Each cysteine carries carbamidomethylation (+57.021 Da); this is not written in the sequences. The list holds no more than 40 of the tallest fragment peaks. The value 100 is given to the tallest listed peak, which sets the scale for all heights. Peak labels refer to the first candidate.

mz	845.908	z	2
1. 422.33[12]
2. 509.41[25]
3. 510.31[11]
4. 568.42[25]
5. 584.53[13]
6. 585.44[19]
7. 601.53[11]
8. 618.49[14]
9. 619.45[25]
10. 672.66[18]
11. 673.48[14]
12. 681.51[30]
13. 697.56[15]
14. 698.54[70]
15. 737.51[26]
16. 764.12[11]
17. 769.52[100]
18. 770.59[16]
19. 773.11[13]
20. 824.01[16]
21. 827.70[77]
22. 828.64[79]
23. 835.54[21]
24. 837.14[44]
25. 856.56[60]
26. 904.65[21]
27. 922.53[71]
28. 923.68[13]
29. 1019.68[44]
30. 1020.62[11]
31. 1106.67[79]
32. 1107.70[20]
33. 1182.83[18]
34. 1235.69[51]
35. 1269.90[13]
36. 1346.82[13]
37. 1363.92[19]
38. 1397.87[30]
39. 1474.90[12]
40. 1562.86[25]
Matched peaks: 422.33: y3 +QFK; 509.41: y4 +S; 769.52: y6 +PY; 856.56: y7 +S; 1019.68: y8 +Y; 1106.67: y9 +S; 1235.69: y10 +E; 618.49: y10++; 1363.92: y11 +Q; 1562.86: y13 +AQ; 585.44: b5; 835.54: b7 +SY; 922.53: b8 +S; 1182.83: b10 +PY; 1397.87: b12 +SQ; 1346.82: y11-NH3; 737.51: y12-H2O++; 568.42: b5-NH3; 904.65: b8-H2O; 672.66: y5 or b6; 773.11: b13++ or y13-H2O++; 837.14: parent-H2O++; 510.31: y4 isotope; 770.59: y6 isotope; 923.68: b8 isotope; 1020.62: y8 isotope; 1107.70: y9 isotope
Proposed sequence: KAQQESYSPYSQFK
Match probability: 99%
Mods: none
Elemental formula: C76H111N19O25
Calculated mass: 1689.7999 Da
Share of listed intensity explained: 68%
Backbone bonds with an ion: 10 of 13
From protein: Cytidine deaminase (NWMN_1471, A0A0H3K8E4)
Taxon: Staphylococcus aureus

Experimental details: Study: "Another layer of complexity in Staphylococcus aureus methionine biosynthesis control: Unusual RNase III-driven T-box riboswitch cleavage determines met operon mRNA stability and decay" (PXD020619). Organism of origin: Staphylococcus aureus subsp. aureus str. Newman. Conditions of this sample: strain: Newman; material: cells; medium: chemically defined medium without methionine; treatment: methionine addition after methionine deprivation; dose: 10 mM methionine. The enzyme used for digestion was trypsin. MS2 resolution: low (0.5 m/z tolerance).